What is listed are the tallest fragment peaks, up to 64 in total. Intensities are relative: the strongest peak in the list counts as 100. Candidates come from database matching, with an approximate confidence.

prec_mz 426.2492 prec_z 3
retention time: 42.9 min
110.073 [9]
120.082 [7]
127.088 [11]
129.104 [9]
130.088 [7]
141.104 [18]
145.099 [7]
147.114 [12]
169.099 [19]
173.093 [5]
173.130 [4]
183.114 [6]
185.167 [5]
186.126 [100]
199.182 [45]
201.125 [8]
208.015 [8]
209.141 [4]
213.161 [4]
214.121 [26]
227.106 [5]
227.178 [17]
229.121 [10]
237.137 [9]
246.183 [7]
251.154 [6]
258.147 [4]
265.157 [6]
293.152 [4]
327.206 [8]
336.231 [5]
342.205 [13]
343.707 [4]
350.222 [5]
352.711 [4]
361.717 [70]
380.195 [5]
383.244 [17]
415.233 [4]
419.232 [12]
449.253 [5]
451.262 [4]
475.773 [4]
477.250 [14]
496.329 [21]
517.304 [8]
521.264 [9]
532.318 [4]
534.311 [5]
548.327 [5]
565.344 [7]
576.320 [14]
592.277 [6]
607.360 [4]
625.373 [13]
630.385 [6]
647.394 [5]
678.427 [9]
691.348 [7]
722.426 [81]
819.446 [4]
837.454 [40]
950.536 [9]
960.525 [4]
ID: NVLLDPELHVK (prob. 99%)
Mods: none
Precursor mass error: +5.5 ppm
Protein: Receptor-interacting serine/threonine-protein kinase 3 (RIPK3, Q9Y572)
Precursor neutral mass: 1275.726 Da
Assigned peaks: 110.073 [H immonium]; 129.104 [y1-H2O]; 130.088 [y1-NH3]; 147.114 [y1]; 185.167 [internal VL-CO]; 186.126 [a2]; 199.182 [internal LL-CO]; 201.125 [internal LD-CO]; 209.141 [internal HV-CO]; 213.161 [internal VL]; 214.121 [b2]; 227.106 [internal PE]; 227.178 [internal LL]; 229.121 [internal LD]; 237.137 [internal HV]; 246.183 [y2]; 251.154 [internal LH]; 327.206 [b3]; 342.205 [internal LLD]; 350.222 [internal LHV]; 352.711 [y6-H2O^2]; 361.717 [y6^2]; 380.195 [internal ELH]; 383.244 [y3]; 419.232 [y7^2]; 475.773 [y8^2]; 477.250 [internal PELH]; 496.329 [y4]; 532.318 [y9^2]; 576.320 [internal PELHV]; 607.360 [y5-H2O]; 625.373 [y5]; 722.426 [y6]; 819.446 [y7-H2O]; 837.454 [y7]; 950.536 [y8]

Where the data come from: The sample derives from Homo sapiens. The technique used to fragment the peptides was HCD.